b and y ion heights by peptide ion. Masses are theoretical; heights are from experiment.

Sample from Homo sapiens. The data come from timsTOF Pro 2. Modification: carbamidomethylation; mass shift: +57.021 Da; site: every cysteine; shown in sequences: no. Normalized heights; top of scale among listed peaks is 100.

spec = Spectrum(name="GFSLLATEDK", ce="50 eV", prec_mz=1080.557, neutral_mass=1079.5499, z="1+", mz_array=np.array([292.129, 391.182, 518.297, 563.267, 589.334, 676.351, 690.382]), intensity_array=np.array([52, 7, 74, 61, 70, 100, 36]), ann=["b3+", "y3+", "b5+", "y5+", "b6+", "y6+", "b7+"])

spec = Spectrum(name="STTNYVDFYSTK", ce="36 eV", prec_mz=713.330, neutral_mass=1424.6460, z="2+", mz_array=np.array([567.241, 760.351, 781.336, 859.420, 1022.483, 1136.526, 1237.573]), intensity_array=np.array([51, 100, 24, 71, 32, 33, 34]), ann=["b5+", "y6+", "b7+", "y7+", "y8+", "y9+", "y10+"])

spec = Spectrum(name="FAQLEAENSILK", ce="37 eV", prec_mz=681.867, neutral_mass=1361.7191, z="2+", mz_array=np.array([219.113, 347.171, 460.313, 574.356, 589.298, 703.398, 774.436, 903.478, 1016.562, 1144.621]), intensity_array=np.array([70, 88, 83, 5, 85, 31, 52, 100, 55, 57]), ann=["b2+", "b3+", "y4+", "y5+", "b5+", "y6+", "y7+", "y8+", "y9+", "y10+"])

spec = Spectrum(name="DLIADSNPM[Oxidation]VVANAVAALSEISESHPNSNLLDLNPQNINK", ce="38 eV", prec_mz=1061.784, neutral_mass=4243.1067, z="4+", mz_array=np.array([261.156, 342.202, 357.201, 413.239, 470.764, 488.283, 528.266, 584.820, 615.298, 641.362, 698.383, 713.394, 729.341, 798.921, 826.394, 827.437, 940.521, 959.492, 1024.014, 1055.548, 1067.530, 1124.072, 1168.632, 1188.593, 1232.109, 1288.651, 1324.170, 1324.647, 1359.688, 1409.223]), intensity_array=np.array([56, 45, 62, 38, 59, 38, 100, 57, 41, 12, 6, 83, 31, 51, 43, 45, 39, 25, 54, 63, 54, 4, 11, 46, 42, 60, 26, 76, 31, 45]), ann=["y2+", "b3+", "y6++", "b4+", "y8++", "y4+", "b5+", "y10++", "b6+", "y11++", "y12++", "y6+", "b7+", "y14++", "b8+", "y7+", "y8+", "y17++", "y18++", "y9+", "y19++", "y20++", "y10+", "y21++", "y22++", "y23++", "y24++", "b26++", "y25++", "y26++"])

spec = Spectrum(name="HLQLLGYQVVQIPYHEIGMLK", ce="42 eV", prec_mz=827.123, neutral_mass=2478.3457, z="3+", mz_array=np.array([251.150, 331.703, 379.209, 413.235, 448.259, 492.293, 526.798, 544.284, 561.343, 605.377, 640.362, 662.398, 690.385, 696.904, 825.462, 826.962, 827.444, 827.953, 953.520, 990.508, 1052.589, 1087.560, 1151.657, 1171.651, 1200.645, 1279.716, 1328.703, 1392.800, 1427.771]), intensity_array=np.array([49, 56, 47, 73, 34, 37, 100, 70, 46, 50, 10, 58, 45, 52, 96, 45, 50, 70, 45, 32, 32, 70, 83, 56, 37, 19, 45, 5, 66]), ann=["b2+", "b6++", "b3+", "b7++", "y4+", "b4+", "b9++", "y9++", "y5+", "b5+", "b11++", "b6+", "y6+", "b12++", "b7+", "b14++", "y7+", "y14++", "b8+", "y8+", "b9+", "y9+", "b10+", "y20++", "y10+", "b11+", "y11+", "b12+", "y12+"])

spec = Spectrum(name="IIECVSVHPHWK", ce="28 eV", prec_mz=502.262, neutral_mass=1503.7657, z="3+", mz_array=np.array([333.192, 352.685, 470.251, 567.304, 575.285, 639.806, 696.348, 702.349, 704.363, 803.431, 890.463, 989.532, 1149.562]), intensity_array=np.array([87, 86, 64, 52, 67, 82, 48, 80, 100, 64, 85, 63, 30]), ann=["y2+", "y5++", "y3+", "y4+", "y9++", "y10++", "y11++", "b6+", "y5+", "y6+", "y7+", "y8+", "y9+"])

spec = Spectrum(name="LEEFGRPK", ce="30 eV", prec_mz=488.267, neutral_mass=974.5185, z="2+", mz_array=np.array([243.134, 372.177, 457.288, 604.357, 733.399, 862.442]), intensity_array=np.array([100, 8, 24, 38, 69, 21]), ann=["b2+", "b3+", "y4+", "y5+", "y6+", "y7+"])

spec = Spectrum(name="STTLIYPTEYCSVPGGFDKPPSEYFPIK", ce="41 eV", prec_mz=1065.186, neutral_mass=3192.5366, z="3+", mz_array=np.array([290.135, 357.250, 403.219, 516.303, 603.332, 667.381, 679.366, 734.380, 776.419, 791.401, 839.927, 883.456, 980.509, 1006.509, 1012.993, 1077.562, 1094.525, 1258.096, 1264.089, 1339.628]), intensity_array=np.array([71, 41, 45, 83, 82, 29, 76, 48, 66, 58, 100, 27, 61, 43, 55, 54, 67, 38, 38, 30]), ann=["b3+", "y3+", "b4+", "b5+", "y10++", "y5+", "b6+", "y12++", "b7+", "y14++", "y15++", "y7+", "y8+", "b9+", "y18++", "y9+", "y19++", "y22++", "b23++", "y23++"])

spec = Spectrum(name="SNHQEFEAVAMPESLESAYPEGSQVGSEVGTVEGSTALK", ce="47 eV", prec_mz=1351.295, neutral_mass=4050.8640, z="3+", mz_array=np.array([671.298, 966.481, 1042.459, 1113.496, 1244.536, 1404.675, 1648.839]), intensity_array=np.array([49, 77, 57, 62, 66, 100, 34]), ann=["b12++", "y20++", "b9+", "b10+", "b11+", "y28++", "y17+"])

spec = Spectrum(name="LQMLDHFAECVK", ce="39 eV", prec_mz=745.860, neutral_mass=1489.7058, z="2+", mz_array=np.array([242.150, 246.181, 406.212, 486.274, 535.254, 606.292, 753.360, 885.429, 890.419, 956.466, 1005.446, 1085.508, 1118.530, 1249.570]), intensity_array=np.array([81, 91, 75, 25, 81, 82, 98, 82, 67, 100, 99, 34, 69, 83]), ann=["b2+", "y2+", "y3+", "b4+", "y4+", "y5+", "y6+", "b7+", "y7+", "b8+", "y8+", "b9+", "y9+", "y10+"])